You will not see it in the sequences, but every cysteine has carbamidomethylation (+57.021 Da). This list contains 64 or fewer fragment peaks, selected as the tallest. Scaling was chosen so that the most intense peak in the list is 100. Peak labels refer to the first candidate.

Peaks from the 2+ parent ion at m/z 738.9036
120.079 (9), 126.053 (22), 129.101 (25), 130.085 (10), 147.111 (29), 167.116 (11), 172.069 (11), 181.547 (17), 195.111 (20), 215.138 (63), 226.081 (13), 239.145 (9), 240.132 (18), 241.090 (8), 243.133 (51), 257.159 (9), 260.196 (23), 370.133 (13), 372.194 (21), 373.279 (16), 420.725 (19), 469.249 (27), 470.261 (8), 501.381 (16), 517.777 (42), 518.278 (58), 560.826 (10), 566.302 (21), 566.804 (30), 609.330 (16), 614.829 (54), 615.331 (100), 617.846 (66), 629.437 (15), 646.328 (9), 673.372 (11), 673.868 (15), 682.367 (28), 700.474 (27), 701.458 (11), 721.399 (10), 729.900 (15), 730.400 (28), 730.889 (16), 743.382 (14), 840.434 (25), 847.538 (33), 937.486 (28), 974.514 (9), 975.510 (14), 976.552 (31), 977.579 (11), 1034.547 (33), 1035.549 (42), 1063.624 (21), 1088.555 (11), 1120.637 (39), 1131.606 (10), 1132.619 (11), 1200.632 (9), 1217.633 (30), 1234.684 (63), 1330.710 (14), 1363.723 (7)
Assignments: 147.111 (y1 +K), 260.196 (y2 +L), 373.279 (y3 +L), 501.381 (y4 +K), 629.437 (y5 +Q), 700.474 (y6 +A), 847.538 (y7 +F), 1063.624 (y9 +SE), 1120.637 (y10 +G), 560.826 (y10 2+), 1234.684 (y11 +N), 617.846 (y11 2+), 1363.723 (y12 +E), 682.367 (y12 2+), 243.133 (b2 +IE), 1217.633 (b11), 1330.710 (b12 +L), 130.085 (y1-NH3), 609.330 (y11-NH3 2+), 673.372 (y12-H2O 2+), 215.138 (a2), 729.900 (precursor-H2O 2+), 730.400 (precursor-NH3 2+), 120.079 (F immonium)
Top hit: IENGSEFAQKLLK [very high]
PTMs: none; Calculated mass: 1475.7984 Da; Matched intensity: 43%; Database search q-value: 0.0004; Organism: Homo sapiens; Order taken from the database: S5-E6
Likely interfering peptide: FVPPPPPPPYGPGR (2+), giving 743.382 (y7), 840.434 (y8), 1034.547 (y10), 1131.606 (y11)

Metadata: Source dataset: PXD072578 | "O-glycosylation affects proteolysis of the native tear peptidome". Origin (species): Homo sapiens. The sample: material: tear fluid; extract: endogenous peptides (10 kDa filtrate). Keep in mind that nobody digested this sample with a protease before measuring it. Peptides were fragmented with HCD and the spectra were recorded on Orbitrap Eclipse.